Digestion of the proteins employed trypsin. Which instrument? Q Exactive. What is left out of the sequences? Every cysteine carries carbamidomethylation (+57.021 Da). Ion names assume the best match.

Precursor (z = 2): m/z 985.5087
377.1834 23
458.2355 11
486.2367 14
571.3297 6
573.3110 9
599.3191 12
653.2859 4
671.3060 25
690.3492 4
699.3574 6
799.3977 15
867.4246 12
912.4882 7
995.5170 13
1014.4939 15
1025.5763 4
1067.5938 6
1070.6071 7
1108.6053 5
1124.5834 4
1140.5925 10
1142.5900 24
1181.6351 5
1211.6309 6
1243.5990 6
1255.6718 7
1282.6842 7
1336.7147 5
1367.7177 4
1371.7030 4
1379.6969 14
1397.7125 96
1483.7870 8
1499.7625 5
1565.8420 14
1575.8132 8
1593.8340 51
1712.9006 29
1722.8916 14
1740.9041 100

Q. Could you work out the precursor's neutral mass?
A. It comes to 1969.003 Da, via (m/z − 1.00728) × 2.

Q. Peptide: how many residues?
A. 18 residues long.

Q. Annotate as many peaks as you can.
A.
b16+ 1740.9041
b13+ 1397.7125
b15+ 1593.8340
y16+ 1712.9006
y6-NH3+ 671.3060
y3+ 377.1834
a15+ 1565.8420
b13-H2O+ 1379.6969
b16-H2O+ 1722.8916
b4+ 486.2367
b5+ 599.3191
y5+ 573.3110
b15-H2O+ 1575.8132
b12+ 1282.6842
a5+ 571.3297
y12+ 1243.5990
b10+ 1067.5938
b13++ 699.3574
b11+ 1181.6351
y13+ 1371.7030
b13-H2O++ 690.3492

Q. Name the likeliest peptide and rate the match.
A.
#1 WADIIKPGSVNTDPVFPN, 99%

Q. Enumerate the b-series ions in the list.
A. b4, b5, b10, b11, b12, b13, b15 and b16.

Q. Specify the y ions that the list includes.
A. y3, y5, y12, y13 and y16.

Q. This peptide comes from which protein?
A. Photosystem I chlorophyll a/b-binding protein 2, chloroplastic (LHCA2, Q9SYW8), residues 156 to 173; it is shared, with other genes numbering 1.

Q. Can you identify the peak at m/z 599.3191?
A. It is b5+ at m/z 599.3191: the first 5 residues (WADII), charge 1+.